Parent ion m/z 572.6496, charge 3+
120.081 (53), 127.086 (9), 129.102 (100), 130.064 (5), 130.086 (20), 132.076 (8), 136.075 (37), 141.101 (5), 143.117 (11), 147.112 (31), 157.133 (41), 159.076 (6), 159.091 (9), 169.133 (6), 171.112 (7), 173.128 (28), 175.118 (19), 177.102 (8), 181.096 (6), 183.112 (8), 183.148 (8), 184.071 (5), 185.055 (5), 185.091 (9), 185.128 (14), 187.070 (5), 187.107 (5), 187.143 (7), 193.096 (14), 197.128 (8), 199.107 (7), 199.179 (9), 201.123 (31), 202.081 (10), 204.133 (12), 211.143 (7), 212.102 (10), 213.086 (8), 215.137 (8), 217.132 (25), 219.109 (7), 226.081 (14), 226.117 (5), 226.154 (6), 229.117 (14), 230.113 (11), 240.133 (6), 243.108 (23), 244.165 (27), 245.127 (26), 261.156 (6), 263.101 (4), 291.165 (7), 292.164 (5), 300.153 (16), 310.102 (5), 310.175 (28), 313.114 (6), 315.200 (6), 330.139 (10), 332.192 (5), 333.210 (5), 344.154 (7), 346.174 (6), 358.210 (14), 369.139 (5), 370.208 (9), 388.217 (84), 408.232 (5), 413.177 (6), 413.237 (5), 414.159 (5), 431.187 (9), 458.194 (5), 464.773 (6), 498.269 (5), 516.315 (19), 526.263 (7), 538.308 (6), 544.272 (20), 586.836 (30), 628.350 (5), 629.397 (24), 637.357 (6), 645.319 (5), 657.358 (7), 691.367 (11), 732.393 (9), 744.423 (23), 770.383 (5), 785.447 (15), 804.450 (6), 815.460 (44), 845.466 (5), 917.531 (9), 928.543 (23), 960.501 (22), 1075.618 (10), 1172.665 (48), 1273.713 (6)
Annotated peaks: {"147.112": "y(1) +K", "204.133": "y(2) +G", "291.165": "y(3) +S", "388.217": "y(4) +P", "516.315": "y(5) +K", "629.397": "y(6) +L", "315.200": "y(6) 2+", "744.423": "y(7) +D", "815.460": "y(8) +A", "408.232": "y(8) 2+", "928.543": "y(9) +L", "464.773": "y(9) 2+", "1075.618": "y(10) +F", "538.308": "y(10) 2+", "1172.665": "y(11) +P", "586.836": "y(11) 2+", "1273.713": "y(12) +T", "637.357": "y(12) 2+", "201.123": "b(2) +IS", "544.272": "b(5) +NQT", "129.102": "y(1)-H2O", "130.086": "y(1)-NH3", "187.107": "y(2)-NH3", "370.208": "y(4)-H2O", "628.350": "y(12)-H2O 2+", "183.112": "b(2)-H2O", "526.263": "b(5)-H2O", "770.383": "b(7)-H2O", "173.128": "a(2)", "157.133": "LA-CO internal", "159.076": "AD-CO internal", "171.112": "TP-CO internal", "181.096": "TP-H2O internal", "184.071": "SN-H2O internal", "185.091": "PS internal", "185.128": "LA internal", "187.070": "AD internal", "199.107": "TP internal", "202.081": "SN internal", "212.102": "QT-H2O internal", "217.132": "PF-CO internal", "226.154": "KP internal", "229.117": "DL internal", "230.113": "QT internal", "243.108": "NQ internal", "245.127": "PF internal", "300.153": "LAD internal", "330.139": "SNQ internal", "344.154": "NQT internal", "346.174": "TPF internal", "358.210": "PFL internal", "413.237": "LADL internal", "431.187": "SNQT internal", "657.358": "PFLADL internal", "120.081": "imm. F"}
Proposed peptide: ISNQTPFLADLKPSGK
How sure: secure, 99%
Calculated monoisotopic mass: 1714.9254 Da; Mass error: +0.9 ppm; Intensity explained: 70%; Cleavages seen: 13 of 15; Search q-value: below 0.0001; Source protein: dihydroxy-acid dehydratase (PHATRDRAFT_20547, B7G0B2); Precursor neutral mass: 1714.927 Da; Order not fixed by the main ion series: I1-S2, N3-Q4

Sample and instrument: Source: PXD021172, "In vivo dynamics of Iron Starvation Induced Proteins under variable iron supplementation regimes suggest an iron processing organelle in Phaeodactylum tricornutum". The sample was prepared from Phaeodactylum tricornutum. Sample conditions: material: cells. The digesting enzyme was trypsin. The instrument used was Q Exactive Plus.